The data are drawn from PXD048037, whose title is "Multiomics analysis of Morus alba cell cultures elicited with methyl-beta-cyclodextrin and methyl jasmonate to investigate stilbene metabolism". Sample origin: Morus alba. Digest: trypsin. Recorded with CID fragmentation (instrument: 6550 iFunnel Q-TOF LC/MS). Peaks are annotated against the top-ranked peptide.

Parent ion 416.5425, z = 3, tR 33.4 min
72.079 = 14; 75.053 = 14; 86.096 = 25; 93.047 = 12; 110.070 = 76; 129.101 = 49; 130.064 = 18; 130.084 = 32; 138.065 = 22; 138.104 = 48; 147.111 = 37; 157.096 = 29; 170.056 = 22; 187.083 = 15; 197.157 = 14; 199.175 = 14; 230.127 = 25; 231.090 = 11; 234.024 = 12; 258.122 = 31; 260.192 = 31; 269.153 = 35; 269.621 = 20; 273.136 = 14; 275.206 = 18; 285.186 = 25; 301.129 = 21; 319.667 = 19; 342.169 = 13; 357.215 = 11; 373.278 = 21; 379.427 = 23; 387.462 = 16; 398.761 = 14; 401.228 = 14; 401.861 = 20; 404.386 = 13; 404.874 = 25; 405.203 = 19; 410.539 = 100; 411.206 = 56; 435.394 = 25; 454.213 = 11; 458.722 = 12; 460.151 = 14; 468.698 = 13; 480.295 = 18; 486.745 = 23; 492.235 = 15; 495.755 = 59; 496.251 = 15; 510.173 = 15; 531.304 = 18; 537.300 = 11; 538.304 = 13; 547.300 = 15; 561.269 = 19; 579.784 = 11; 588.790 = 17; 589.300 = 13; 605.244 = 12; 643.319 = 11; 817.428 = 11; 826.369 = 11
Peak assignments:
147.111 → y(1)
275.206 → y(2)
537.300 → y(4)
269.153 → y(4) 2+
495.755 → y(9) 2+
588.790 → y(10) 2+
258.122 → b(2)
129.101 → y(1)-H2O
130.084 → y(1)-NH3
486.745 → y(9)-H2O 2+
579.784 → y(10)-H2O 2+
230.127 → a(2)
410.539 → precursor-H2O 3+
110.070 → immonium H
Peptide: AWHSAGTFDKK
ID confidence: 95%
Other contenders: n/a
Mods: none | Molecular formula: C57H82N16O16 | Theoretical neutral mass: 1246.6095 Da | Intensity explained: 37% | Observed mass: 1246.606 Da | Specificity: one end was not made by the enzyme | Order not shown by the fragments: H3-T7, F8-D9